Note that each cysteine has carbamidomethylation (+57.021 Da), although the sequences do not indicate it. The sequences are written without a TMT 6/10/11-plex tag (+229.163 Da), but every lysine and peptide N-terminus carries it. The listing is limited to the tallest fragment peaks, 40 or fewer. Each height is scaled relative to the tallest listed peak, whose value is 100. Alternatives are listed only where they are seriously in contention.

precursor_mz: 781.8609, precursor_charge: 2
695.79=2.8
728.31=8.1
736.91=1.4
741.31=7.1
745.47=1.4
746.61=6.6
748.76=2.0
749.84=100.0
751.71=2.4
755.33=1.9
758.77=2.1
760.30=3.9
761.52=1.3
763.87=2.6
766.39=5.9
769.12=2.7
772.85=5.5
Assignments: 741.31 a4
Candidate sequences:
1) DNYFM(+15.99)TQNER [about even, 60%]
2) other [about even, 40%]

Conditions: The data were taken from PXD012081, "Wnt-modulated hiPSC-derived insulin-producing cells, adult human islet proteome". Organism: Homo sapiens. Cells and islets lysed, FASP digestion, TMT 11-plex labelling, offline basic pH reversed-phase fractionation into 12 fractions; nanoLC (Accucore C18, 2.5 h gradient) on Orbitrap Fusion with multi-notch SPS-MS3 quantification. Sample conditions: run type: fraction series; material: hiPSC-derived pancreatic endocrine cells and adult pancreatic islets (mixed in TMT pool); extract: basic pH reversed-phase peptide fraction. The digesting enzyme was trypsin. Mass spectrometer: Orbitrap Fusion. Fragmentation method: CID. Fragment m/z values are accurate only to about 0.5.